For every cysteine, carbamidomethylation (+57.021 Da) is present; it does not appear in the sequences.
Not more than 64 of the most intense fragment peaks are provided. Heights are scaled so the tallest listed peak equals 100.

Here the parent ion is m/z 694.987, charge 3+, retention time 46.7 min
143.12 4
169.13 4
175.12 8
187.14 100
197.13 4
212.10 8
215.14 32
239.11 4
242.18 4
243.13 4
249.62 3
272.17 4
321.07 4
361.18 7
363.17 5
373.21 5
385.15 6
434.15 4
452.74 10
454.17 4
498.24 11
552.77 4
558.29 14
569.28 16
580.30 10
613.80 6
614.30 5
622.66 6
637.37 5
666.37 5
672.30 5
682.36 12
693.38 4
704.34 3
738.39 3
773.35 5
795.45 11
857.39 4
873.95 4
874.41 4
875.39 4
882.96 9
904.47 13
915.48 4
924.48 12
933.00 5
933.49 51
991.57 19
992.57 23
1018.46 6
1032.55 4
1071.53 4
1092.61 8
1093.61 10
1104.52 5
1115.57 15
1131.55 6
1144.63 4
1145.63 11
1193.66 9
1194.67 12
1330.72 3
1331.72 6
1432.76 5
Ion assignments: 175.12 y1 +R, 272.17 y2 +P, 580.30 y5 +GHN, 693.38 y6 +I, 904.47 y8 +PN, 452.74 y8²⁺, 1115.57 y10 +PN, 558.29 y10²⁺, 704.34 y12²⁺ +YE, 243.13 b2 +EI, 613.80 y11-H2O²⁺, 614.30 y11-NH3²⁺, 385.15 b3-H2O, 215.14 a2, 434.15 ICC internal
Leading candidate: EICCLYEPNPNIGHNPR
P(correct): 99%
Modifications: only the fixed ones
Chemical formula: C88H135N27O28S2
Calculated mass: 2081.9411 Da
Another precursor seems to contribute: TITGFQTHTTPVLLAHGER, 3+, precursor 693.70. Ions: 361.18 y3, 373.21 b4, 498.24 y4, 569.28 y5, 682.36 y6, 795.45 y7, 991.57 y9, 1092.61 y10, 1193.66 y11, 1330.72 y12

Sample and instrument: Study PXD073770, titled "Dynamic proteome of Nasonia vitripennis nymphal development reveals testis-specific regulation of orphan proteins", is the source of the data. The sample was sourced from Nasonia vitripennis. Digest: trypsin. Instrument | Q Exactive HF.